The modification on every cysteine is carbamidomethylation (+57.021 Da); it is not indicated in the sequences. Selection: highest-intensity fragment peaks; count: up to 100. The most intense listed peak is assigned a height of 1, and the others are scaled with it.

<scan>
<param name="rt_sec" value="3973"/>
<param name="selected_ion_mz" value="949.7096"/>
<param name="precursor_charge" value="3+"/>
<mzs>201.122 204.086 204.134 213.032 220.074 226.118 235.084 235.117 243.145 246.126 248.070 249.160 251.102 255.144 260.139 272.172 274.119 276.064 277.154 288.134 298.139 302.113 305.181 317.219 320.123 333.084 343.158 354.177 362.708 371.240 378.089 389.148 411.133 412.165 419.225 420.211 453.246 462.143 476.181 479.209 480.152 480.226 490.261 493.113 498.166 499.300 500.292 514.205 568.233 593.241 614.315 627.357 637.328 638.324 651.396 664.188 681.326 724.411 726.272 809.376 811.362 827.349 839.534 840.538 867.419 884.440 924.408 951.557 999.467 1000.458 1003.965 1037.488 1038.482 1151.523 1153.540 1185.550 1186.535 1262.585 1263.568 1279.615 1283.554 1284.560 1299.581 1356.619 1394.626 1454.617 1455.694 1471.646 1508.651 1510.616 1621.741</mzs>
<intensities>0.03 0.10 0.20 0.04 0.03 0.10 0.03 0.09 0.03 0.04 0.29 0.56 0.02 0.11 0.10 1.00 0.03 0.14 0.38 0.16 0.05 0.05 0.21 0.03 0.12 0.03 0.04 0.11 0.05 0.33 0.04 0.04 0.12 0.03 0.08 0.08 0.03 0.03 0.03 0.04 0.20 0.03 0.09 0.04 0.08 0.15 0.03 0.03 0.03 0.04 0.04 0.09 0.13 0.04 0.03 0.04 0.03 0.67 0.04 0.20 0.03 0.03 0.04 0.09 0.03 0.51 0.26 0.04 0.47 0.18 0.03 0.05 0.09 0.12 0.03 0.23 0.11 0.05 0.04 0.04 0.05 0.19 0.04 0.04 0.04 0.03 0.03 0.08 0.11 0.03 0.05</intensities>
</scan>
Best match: SCYSIDCICGCDGNWDCPQQVPR 0.99
Molecular formula: C114H171N35O41S5; Precursor error: +3.3 ppm; Matched intensity: 52%; Cleavages seen: 15 of 22; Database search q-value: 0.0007; Protein match: Uncharacterized protein (DPMN_031324, A0A9D4RH80); Position in protein: 2576-2598; Order not shown by the fragments: S1-C2, I5-D6, C7-C11, P22-R23
Fragment annotation: 201.122 internal SI | 220.074 a2+ | 226.118 internal PQ | 248.070 b2+ | 251.102 internal YS | 255.144 y2-NH3+ | 272.172 y2+ | 274.119 internal WD-CO | 276.064 internal DC | 302.113 internal WD | 333.084 internal GCD | 354.177 internal PQQ | 362.708 y6++ | 371.240 y3+ | 378.089 internal CGC | 389.148 internal IDC | 411.133 b3+ | 453.246 internal PQQV | 462.143 internal WDC | 476.181 internal SIDC | 480.152 b4-H2O+ | 498.166 b4+ | 499.300 y4+ | 514.205 internal CPQQ | 593.241 b5-H2O+ | 627.357 y5+ | 724.411 y6+ | 726.272 b6+ | 867.419 y7-NH3+ | 884.440 y7+ | 999.467 y8+ | 1185.550 y9+ | 1299.581 y10+ | 1356.619 y11+ | 1454.617 y12-NH3+ | 1471.646 y12+
Another precursor seems to contribute: YILDNQNLDGDFANTGK [z=2] - 204.134 y2+ | 277.154 b2+ | 305.181 y3+ | 419.225 y4+ | 490.261 y5+ | 637.328 y6+ | 809.376 y8+ | 924.408 y9+ | 1037.488 y10+ | 1508.651 y14+ | 1621.741 y15+

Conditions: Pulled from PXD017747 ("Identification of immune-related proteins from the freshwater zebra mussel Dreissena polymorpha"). The sample under study is from Dreissena polymorpha. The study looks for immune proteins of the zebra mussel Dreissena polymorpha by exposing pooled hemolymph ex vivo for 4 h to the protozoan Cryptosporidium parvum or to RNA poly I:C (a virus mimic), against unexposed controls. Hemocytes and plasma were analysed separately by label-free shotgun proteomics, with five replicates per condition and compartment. Proteins were cut into peptides with trypsin. Spectrometer: Q Exactive HF.